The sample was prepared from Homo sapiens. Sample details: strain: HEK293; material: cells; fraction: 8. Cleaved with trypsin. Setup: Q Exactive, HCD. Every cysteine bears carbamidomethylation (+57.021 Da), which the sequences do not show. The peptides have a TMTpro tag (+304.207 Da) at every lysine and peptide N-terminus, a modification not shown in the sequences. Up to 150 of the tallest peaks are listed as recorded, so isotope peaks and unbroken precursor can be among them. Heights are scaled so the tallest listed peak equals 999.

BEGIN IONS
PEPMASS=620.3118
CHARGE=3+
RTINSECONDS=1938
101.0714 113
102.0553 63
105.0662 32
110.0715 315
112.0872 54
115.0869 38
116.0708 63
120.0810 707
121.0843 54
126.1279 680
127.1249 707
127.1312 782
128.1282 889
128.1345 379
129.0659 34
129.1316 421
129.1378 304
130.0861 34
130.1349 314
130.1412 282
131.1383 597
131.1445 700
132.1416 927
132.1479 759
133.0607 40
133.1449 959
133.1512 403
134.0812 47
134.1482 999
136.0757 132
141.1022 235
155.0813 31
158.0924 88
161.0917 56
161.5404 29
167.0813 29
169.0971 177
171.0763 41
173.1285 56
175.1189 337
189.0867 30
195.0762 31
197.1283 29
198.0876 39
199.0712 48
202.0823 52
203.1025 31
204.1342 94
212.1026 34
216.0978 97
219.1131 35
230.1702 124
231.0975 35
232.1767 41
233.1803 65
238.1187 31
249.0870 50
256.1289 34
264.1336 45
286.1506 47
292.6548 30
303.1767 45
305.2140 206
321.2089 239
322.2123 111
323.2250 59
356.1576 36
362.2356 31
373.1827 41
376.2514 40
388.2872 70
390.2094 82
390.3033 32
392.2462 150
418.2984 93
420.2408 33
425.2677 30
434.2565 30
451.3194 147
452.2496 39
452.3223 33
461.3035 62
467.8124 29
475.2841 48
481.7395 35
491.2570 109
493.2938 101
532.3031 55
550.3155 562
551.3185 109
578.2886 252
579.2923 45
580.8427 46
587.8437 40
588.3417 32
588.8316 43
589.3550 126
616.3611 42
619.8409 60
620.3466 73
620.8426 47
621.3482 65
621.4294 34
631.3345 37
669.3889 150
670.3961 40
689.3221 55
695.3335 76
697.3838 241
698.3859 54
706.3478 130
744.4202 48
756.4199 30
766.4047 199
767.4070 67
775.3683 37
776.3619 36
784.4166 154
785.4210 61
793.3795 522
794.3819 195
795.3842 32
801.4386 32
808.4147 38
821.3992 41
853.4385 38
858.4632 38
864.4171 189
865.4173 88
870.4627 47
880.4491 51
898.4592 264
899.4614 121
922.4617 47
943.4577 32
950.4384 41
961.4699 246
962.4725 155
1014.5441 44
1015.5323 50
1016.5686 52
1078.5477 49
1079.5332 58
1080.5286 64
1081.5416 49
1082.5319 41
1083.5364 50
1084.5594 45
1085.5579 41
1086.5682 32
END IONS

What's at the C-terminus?
Arginine [R].

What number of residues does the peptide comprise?
The peptide is 15 residues long.

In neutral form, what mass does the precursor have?
Take the m/z, subtract 1.00728, multiply what remains by 3, and you get 1857.914 Da.

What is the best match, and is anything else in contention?
STGFSNPASQSTSQR - 99%

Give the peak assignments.
y1 = 175.1189, y2 = 303.1767, y3 = 390.2094, y4 = 491.2570, y5 = 578.2886, y6 = 706.3478, y7 = 793.3795, y8 = 864.4171, y9 = 961.4699, b1 = 392.2462, b2 = 493.2938, b3 = 550.3155, b4 = 697.3838, b5 = 784.4166, b6 = 898.4592, y1-NH3 = 158.0924, y2-NH3 = 286.1506, y3-NH3 = 373.1827, y6-NH3 = 689.3221, y7-H2O = 775.3683, y9-H2O = 943.4577, b2-H2O = 475.2841, b3-H2O = 532.3031, b5-H2O = 766.4047, b6-H2O = 880.4491, a4 = 669.3889, a5 = 756.4199, a6 = 870.4627, int PA-CO = 141.1022, int ST-CO = 161.0917, int PA = 169.0971, int ST-H2O = 171.0763, int ST = 189.0867, int SQ-H2O = 198.0876, int SN = 202.0823, int NP = 212.1026, int SQ = 216.0978, int PAS-H2O = 238.1187, int PAS = 256.1289, Q immonium = 101.0714, R-NH3 immonium = 112.0872, F immonium = 120.0810, cleaved tag = 305.2140, reporter = 126.1279, reporter = 127.1249, reporter = 127.1312, reporter = 128.1282, reporter = 128.1345, reporter = 129.1316, reporter = 129.1378, reporter = 130.1349, reporter = 130.1412, reporter = 131.1383, reporter = 131.1445, reporter = 132.1416, reporter = 132.1479, reporter = 133.1449, reporter = 133.1512, reporter = 134.1482, F immonium isotope = 121.0843, b3 isotope = 551.3185, y5 isotope = 579.2923, a4 isotope = 670.3961, b4 isotope = 698.3859, b5-H2O isotope = 767.4070, b5 isotope = 785.4210, y7 isotope = 794.3819, y7 2nd isotope = 795.3842, y8 isotope = 865.4173, b6 isotope = 899.4614, y9 isotope = 962.4725

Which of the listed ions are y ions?
y1, y2, y3, y4, y5, y6, y7, y8 and y9.

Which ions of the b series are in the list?
b1, b2, b3, b4, b5 and b6.